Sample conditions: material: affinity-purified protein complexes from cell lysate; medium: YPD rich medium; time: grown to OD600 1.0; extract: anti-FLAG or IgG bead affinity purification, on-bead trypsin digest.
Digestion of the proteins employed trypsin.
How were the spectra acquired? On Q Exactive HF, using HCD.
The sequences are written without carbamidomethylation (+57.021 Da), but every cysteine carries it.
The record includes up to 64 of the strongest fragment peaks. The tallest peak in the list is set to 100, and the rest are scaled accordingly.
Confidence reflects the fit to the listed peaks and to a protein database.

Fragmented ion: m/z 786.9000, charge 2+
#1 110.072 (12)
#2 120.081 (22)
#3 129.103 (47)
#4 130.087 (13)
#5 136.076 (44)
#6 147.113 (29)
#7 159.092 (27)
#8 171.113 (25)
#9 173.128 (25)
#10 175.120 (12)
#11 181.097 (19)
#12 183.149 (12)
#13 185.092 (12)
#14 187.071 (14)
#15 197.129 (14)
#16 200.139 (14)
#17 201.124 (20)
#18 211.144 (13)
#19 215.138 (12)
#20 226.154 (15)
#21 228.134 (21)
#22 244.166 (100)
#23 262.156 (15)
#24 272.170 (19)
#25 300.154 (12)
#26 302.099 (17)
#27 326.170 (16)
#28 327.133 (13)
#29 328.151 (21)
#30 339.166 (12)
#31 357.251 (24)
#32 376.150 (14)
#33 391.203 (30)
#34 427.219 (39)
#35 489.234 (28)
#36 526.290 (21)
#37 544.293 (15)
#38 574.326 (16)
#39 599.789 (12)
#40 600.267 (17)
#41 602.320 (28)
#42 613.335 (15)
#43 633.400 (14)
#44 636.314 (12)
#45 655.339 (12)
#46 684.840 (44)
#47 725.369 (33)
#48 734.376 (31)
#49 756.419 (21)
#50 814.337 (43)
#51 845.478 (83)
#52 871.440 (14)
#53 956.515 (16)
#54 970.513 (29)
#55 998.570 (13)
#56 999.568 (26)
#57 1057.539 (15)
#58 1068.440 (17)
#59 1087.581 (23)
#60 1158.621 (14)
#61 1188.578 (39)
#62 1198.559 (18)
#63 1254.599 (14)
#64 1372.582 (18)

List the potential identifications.
IGEDANQPDYLLPK (confidence 0.99)

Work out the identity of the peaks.
147.113 (y1) | 244.166 (y2) | 357.251 (y3) | 633.400 (y5) | 845.478 (y7) | 1087.581 (y9) | 544.293 (y9++) | 1158.621 (y10) | 171.113 (b2) | 300.154 (b3) | 600.267 (b6) | 129.103 (y1-H2O) | 130.087 (y1-NH3) | 226.154 (y2-H2O) | 956.515 (y8-NH3) | 302.099 (int(GED)) | 376.150 (int(PDY)) | 489.234 (int(PDYL)) | 602.320 (int(PDYLL)) | 136.076 (immonium Y)

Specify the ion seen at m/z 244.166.
Identity of m/z 244.166: y2 - the last 2 residues (PK), charge 1+.

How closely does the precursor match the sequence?
Compared with the calculated m/z (786.8988), the error amounts to +1.5 ppm.

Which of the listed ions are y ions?
y1, y2, y3, y5, y7, y9 and y10.

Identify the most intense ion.
Ion: y2. m/z: 244.166. Corresponds to the last 2 residues (PK), charge 1+.